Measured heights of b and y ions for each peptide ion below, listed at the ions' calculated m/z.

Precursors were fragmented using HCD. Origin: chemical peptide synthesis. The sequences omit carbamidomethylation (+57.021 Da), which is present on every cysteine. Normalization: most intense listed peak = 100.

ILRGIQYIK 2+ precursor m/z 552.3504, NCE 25
	147.113;79 = y1
	227.175;3 = b2
	260.197;33 = y2
	341.224;13 = b6^2+
	383.277;8 = b3
	422.756;52 = b7^2+
	423.260;30 = y3
	439.266;2 = y7^2+
	479.298;10 = b8^2+
	495.808;5 = y8^2+
	551.319;6 = y4
	553.382;7 = b5
	681.441;38 = b6
	721.424;7 = y6
	844.504;100 = b7
	877.525;4 = y7
	957.588;90 = b8
	990.609;2 = y8

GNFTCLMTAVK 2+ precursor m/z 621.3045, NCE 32
	147.113;61 = y1
	172.072;66 = b2
	246.181;22 = y2
	317.218;17 = y3
	319.140;26 = b3
	411.714;7 = y7^2+
	418.266;38 = y4
	420.188;11 = b4
	462.238;2 = y8^2+
	535.772;4 = y9^2+
	549.307;56 = y5
	580.218;2 = b5
	662.391;59 = y6
	822.421;100 = y7
	923.469;70 = y8
	1070.537;21 = y9

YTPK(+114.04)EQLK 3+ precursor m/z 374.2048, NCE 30
	147.113;39 = y1
	259.153;1 = y4^2+
	260.197;12 = y2
	265.118;26 = b2
	388.255;5 = y3
	428.748;100 = y6^2+
	479.272;3 = y7^2+
	517.298;16 = y4
	759.436;17 = y5
	856.489;2 = y6